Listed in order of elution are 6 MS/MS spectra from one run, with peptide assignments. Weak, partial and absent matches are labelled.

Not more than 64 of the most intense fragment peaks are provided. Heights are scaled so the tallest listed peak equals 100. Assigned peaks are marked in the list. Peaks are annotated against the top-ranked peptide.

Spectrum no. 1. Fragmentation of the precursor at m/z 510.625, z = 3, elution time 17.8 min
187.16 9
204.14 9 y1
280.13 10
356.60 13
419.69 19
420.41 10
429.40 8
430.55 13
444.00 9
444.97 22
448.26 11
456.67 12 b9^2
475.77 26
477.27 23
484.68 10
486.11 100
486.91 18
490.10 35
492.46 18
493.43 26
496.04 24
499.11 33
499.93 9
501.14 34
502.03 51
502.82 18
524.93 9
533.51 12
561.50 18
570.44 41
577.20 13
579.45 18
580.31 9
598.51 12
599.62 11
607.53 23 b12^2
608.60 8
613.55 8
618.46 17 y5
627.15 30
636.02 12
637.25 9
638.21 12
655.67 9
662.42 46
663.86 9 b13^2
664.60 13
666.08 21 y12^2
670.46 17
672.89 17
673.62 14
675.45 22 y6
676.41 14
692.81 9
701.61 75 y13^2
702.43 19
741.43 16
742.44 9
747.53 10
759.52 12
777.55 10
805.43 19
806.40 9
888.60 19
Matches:
- KADRIAAEGSTLIK[+57.0215] | 35%
- KADRIAAE[+57.0215]GSTLIK | 15%
- KAD[+57.0215]RIAAEGSTLIK | 10%
- K[+57.0215]ADRIAAEGSTLIK | 5%
- something unlisted | 35%
The fragments leave the site open.

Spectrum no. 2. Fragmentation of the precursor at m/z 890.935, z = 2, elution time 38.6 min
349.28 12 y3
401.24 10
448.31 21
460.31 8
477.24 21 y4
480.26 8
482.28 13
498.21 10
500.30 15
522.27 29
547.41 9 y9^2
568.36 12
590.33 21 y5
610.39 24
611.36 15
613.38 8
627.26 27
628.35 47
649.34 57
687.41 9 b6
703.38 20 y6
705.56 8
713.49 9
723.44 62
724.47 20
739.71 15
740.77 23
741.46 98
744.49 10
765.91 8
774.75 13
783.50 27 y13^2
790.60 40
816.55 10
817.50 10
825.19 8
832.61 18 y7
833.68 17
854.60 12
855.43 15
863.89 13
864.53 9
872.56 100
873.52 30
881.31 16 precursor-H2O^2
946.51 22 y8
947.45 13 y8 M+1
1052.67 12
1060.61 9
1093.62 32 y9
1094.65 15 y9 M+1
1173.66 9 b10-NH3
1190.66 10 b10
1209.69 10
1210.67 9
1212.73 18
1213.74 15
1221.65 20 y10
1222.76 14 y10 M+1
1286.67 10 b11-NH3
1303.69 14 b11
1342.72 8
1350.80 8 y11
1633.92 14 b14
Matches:
- ITTNEQFNELIQSDK as its M+1 isotope | 90%

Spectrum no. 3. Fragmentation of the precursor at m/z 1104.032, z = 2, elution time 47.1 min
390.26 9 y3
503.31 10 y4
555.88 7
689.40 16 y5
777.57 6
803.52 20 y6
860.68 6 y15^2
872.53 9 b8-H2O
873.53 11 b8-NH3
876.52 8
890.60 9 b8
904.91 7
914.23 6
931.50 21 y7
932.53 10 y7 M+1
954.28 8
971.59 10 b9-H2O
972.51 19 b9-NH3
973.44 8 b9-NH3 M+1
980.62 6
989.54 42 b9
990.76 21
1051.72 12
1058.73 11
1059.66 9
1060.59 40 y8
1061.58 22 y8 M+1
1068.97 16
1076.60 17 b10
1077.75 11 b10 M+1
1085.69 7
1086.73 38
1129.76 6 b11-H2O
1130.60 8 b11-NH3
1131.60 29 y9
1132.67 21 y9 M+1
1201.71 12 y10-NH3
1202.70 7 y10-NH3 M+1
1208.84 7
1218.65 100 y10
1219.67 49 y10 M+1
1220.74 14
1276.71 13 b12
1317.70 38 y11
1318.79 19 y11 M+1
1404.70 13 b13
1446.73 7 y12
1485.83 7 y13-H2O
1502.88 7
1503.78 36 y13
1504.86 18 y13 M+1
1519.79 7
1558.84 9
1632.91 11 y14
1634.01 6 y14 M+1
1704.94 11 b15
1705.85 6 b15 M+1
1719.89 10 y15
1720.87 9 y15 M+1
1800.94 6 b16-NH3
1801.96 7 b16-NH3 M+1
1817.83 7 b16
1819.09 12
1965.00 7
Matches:
- LINFSEGEVSAEQNWLNEK | 99%

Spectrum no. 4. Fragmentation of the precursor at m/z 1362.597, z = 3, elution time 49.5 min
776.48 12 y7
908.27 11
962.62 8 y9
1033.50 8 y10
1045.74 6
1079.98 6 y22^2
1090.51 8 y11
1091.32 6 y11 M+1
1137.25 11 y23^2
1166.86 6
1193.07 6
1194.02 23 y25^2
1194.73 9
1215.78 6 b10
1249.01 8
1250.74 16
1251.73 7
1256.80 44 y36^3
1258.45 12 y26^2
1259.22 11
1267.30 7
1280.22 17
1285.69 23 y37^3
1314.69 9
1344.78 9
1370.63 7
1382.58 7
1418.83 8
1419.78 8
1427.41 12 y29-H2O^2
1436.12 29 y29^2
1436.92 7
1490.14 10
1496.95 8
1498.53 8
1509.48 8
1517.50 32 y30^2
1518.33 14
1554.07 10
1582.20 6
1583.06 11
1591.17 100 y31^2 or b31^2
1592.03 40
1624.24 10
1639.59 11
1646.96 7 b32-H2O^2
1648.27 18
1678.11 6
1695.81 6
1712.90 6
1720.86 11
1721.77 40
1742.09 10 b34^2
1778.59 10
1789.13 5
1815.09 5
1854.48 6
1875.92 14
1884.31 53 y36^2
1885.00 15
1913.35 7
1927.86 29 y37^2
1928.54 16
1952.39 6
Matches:
- C[+57.0215]ASPNDFIFYNQLEGGN[+0.9840]GSVVHSGDN[+0.9840]LTGAGEGDDENVK | 90%

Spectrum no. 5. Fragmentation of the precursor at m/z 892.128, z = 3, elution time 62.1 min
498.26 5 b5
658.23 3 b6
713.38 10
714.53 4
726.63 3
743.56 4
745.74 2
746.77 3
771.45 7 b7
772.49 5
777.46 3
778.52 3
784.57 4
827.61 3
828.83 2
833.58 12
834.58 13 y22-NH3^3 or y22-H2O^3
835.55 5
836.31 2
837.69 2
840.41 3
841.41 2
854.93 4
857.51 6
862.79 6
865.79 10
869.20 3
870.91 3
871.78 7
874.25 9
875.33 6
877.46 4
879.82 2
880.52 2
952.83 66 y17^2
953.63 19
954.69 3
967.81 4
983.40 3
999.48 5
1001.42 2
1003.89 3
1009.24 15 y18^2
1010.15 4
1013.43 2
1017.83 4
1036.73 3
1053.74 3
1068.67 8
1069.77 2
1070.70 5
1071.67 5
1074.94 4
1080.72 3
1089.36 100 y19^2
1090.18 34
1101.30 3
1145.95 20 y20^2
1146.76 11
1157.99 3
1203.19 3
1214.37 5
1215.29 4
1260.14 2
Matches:
- GVDLIC[+57.0215]IPAFTDIQIDGEERTAIK | 60%
- something unlisted | 40%

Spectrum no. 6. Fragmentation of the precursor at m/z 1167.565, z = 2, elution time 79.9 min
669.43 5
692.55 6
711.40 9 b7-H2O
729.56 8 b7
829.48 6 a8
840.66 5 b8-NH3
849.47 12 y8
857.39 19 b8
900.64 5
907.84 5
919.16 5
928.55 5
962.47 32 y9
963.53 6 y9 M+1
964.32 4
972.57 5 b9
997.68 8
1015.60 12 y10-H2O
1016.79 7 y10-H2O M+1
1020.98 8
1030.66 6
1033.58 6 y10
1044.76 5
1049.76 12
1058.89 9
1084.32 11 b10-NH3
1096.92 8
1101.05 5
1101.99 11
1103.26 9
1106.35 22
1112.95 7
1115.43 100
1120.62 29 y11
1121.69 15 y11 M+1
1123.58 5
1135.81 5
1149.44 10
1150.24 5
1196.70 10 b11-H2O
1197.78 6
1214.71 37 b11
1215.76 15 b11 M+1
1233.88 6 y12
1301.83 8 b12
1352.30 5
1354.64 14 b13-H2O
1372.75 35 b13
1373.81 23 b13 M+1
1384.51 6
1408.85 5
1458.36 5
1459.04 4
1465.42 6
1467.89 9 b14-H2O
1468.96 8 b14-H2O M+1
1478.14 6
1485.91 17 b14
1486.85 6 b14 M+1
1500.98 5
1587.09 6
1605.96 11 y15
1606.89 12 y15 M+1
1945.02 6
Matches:
- ATDLQSIQDEISALTDEIDGIS | 90%

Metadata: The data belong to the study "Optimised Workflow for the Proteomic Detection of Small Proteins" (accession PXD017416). The sample derives from Bacillus subtilis subsp. subtilis str. 168. Sample details: strain: 168 trp+; material: cells (intracellular proteins); extract: Lys-C digest; method: LTQ Orbitrap Elite, CID. These are CID spectra. Fragment tolerance: 0.5 m/z.